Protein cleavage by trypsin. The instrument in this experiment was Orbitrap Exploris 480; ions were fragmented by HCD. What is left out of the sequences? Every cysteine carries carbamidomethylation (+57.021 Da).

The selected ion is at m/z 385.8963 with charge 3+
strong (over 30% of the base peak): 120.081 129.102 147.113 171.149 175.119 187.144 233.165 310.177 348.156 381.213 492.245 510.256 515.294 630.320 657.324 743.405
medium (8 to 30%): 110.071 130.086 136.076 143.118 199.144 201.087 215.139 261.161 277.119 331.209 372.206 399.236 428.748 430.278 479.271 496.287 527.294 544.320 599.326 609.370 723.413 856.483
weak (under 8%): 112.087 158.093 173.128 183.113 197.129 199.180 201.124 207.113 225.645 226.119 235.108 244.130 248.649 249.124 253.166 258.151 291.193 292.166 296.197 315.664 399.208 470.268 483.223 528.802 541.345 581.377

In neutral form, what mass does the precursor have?
The calculation (m/z − 1.00728) × 3 returns 1154.667 Da.

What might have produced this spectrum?
VVTLLDKPDR
Confidence in the match: 0.99

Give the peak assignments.
y1 175.119
y4 515.294
y4(2+) 258.151
y5 630.320
y5(2+) 315.664
y6 743.405
y6(2+) 372.206
y7 856.483
y7(2+) 428.748
y8(2+) 479.271
y9(2+) 528.802
b2 199.144
y1-NH3 158.093
y8-H2O(2+) 470.268
a2 171.149
immonium R-NH3 112.087

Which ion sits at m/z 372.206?
At m/z 372.206: y6(2+), corresponding to the last 6 residues (LDKPDR), charge 2+.

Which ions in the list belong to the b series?
b2.

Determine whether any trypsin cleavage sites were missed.
None.

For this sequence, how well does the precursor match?
Using the theoretical m/z of 385.8959, one obtains an error of +1.0 ppm.